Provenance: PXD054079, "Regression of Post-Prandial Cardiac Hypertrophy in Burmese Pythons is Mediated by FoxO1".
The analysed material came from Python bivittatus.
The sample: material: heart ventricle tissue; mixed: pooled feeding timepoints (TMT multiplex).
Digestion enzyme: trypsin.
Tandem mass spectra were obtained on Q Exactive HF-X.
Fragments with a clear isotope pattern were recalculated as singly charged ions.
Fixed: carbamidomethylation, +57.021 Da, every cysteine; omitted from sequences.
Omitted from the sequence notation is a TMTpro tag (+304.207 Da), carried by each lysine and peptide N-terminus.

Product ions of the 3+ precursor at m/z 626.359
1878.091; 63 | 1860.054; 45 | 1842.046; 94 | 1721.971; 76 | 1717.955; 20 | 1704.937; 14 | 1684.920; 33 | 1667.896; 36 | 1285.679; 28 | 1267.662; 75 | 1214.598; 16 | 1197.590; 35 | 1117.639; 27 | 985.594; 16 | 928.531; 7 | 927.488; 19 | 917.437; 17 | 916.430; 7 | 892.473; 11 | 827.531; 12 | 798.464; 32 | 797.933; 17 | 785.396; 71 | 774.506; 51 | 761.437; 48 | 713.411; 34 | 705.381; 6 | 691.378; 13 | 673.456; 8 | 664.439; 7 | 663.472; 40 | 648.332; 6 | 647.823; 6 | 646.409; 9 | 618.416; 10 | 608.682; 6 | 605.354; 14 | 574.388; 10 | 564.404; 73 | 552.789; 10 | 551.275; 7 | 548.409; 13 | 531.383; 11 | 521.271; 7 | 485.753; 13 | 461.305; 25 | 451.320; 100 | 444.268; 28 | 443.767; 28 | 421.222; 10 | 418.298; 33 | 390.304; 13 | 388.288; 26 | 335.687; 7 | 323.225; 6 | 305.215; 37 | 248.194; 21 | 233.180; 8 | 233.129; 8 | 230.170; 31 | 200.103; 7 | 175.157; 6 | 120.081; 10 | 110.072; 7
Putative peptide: unassigned